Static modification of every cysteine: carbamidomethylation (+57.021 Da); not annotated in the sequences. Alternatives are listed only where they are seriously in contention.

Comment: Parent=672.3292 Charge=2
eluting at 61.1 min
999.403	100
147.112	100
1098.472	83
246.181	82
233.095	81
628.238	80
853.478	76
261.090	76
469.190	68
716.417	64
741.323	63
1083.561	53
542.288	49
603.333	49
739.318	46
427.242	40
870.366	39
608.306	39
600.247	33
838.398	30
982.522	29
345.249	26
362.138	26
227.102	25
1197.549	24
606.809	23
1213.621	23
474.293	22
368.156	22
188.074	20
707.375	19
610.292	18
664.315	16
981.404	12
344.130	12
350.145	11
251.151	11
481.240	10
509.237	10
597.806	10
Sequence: METEHIEEVVK (99%)
Mods: none
Formula: C57H94N14O21S
Monoisotopic mass: 1342.6439 Da
Intensity explained: 81%
Protein: Bacterioferritin (B9G79_11270, A0A1Z3N9G4)
Residues: 126-136
Protein's organism: Bdellovibrio bacteriovorus
Order not shown by the fragments: none
Peak annotations:
mz,ion
147.112,y1
246.181,y2
345.249,y3
474.293,y4
603.333,y5
716.417,y6
853.478,y7
427.242,y7++
982.522,y8
1083.561,y9
542.288,y9++
606.809,y10++
261.090,b2
362.138,b3
628.238,b5
741.323,b6
870.366,b7
999.403,b8
1098.472,b9
1197.549,b10
597.806,y10-H2O++
344.130,b3-H2O
981.404,b8-H2O
233.095,a2
600.247,a5
251.151,internal-HI
350.145,internal-TEH-H2O
368.156,internal-TEH
481.240,internal-TEHI
509.237,internal-EHIE

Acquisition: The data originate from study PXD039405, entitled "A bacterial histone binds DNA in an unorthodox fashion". Sample conditions: organism: Bdellovibrio bacteriovorus; material: cells; extract: whole cell extract; method: Q Exactive, HCD, 120 min gradient. The sample was digested using trypsin. Peptides were fragmented with HCD.